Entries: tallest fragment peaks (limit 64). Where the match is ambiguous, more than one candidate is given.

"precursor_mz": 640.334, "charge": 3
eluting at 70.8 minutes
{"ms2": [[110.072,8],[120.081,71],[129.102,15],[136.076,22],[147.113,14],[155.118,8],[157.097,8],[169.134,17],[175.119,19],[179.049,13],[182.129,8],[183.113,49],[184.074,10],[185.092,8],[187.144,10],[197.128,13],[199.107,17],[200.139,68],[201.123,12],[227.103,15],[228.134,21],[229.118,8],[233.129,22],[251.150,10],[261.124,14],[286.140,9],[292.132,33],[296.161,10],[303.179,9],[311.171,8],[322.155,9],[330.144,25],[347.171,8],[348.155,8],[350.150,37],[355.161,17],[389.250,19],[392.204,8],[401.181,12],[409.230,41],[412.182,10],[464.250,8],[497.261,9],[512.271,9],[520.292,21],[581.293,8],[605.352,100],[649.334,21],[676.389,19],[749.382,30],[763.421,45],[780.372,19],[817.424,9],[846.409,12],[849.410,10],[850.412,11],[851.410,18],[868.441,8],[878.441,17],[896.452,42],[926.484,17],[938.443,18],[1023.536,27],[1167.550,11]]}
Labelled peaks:
175.119: y1
409.230: y3
605.352: y5
303.179: y5^2
676.389: y6
763.421: y7
926.484: y8
1023.536: y9
512.271: y9^2
817.424: y15^2
199.107: b2
286.140: b3
581.293: b6
749.382: b8
896.452: b9
392.204: y3-17
878.441: b9-18
157.097: internal-PS-28
169.134: internal-PV-28
185.092: internal-PS
197.128: internal-PV
233.129: internal-PY-28
261.124: internal-PY
296.161: internal-PPT
330.144: internal-PYS-18
348.155: internal-PYS
464.250: internal-PPTPA
110.072: imm(H)
120.081: imm(F)
136.076: imm(Y)
What it could be:
- TPSPPTPAFPYSAPVPHR: high
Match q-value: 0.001; From protein: Transcription factor, component of CCR4 transcriptional complex (A0A0F7SLA0); Protein positions: 70-87; Observed mass: 1917.980 Da; Specificity: one end was not made by the enzyme

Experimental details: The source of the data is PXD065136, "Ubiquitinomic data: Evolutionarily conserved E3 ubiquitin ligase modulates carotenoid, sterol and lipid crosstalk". The sample originates from Phaffia rhodozyma. Sample details: strain: CBS 6938; material: cells; time: 12 h culture; extract: K-ε-GG ubiquitin remnant peptide enrichment. Proteins were subjected to digestion with trypsin. The mass spectrometer used was Q Exactive HF-X, with HCD as the fragmentation method.